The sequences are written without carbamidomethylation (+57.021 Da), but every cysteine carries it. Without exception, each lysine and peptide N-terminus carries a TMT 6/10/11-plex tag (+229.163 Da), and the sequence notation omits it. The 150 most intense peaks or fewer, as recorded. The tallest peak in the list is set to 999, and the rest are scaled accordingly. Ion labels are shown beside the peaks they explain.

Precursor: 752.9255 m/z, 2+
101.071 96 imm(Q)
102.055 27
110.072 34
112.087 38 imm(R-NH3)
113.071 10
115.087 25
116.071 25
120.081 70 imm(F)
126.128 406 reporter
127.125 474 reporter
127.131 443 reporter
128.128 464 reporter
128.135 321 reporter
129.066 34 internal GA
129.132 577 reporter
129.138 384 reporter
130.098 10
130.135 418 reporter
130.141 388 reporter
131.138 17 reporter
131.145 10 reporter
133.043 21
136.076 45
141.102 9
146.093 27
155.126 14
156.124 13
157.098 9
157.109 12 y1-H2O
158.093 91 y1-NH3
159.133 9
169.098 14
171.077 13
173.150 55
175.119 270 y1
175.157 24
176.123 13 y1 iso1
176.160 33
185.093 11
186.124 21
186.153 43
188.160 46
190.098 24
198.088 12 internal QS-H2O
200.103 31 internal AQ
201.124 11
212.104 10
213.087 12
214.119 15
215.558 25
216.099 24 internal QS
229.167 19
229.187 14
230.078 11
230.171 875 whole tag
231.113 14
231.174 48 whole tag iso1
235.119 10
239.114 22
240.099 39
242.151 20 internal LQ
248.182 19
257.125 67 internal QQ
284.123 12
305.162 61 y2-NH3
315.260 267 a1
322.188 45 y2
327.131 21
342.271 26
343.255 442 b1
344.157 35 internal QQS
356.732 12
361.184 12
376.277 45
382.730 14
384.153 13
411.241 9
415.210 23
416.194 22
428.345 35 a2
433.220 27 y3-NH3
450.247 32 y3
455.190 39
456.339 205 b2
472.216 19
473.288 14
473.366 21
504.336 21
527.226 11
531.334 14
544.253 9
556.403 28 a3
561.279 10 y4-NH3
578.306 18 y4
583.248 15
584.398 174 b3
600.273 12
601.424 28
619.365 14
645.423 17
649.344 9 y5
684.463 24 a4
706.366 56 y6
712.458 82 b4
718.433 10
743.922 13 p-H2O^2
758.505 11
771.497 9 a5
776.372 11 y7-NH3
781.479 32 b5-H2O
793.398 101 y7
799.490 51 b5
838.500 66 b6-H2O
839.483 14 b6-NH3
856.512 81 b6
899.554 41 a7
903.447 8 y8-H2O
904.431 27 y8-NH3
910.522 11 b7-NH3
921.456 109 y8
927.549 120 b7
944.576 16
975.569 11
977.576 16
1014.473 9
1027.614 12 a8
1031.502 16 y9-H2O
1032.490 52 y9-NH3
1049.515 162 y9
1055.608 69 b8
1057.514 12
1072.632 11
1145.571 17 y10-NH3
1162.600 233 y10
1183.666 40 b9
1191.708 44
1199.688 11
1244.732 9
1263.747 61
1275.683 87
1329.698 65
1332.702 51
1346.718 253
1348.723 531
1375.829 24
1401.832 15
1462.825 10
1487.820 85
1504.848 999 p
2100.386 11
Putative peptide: LLQQSGAQQFR
Confidence in the match: 99%
Modifications: only the fixed ones | Monoisotopic mass: 1503.8361 Da | Error: +0.3 ppm | Bonds covered: 10 of 10 | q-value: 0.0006 | Protein match: UAP56-interacting factor (FYTTD1, Q96QD9) | Stretches of unproven order: none

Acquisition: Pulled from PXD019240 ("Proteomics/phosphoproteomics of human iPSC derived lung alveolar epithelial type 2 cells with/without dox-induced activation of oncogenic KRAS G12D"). Species of origin: Homo sapiens. Conditions of this sample: strain: iPSC line with NKX2-1 GFP and SFTPC tdTomato reporters; material: iPSC-derived alveolar epithelial type 2 cells; genotype: doxycycline-inducible KRAS G12D in AAVS1; extract: whole proteome; tmt mix: doxycycline vs vehicle. Enzymatic digestion was performed using trypsin. Mass spectrometer used: Q Exactive HF-X. Peaks come from MaxQuant's processed lists, in which most multiply charged fragments are given as 1+.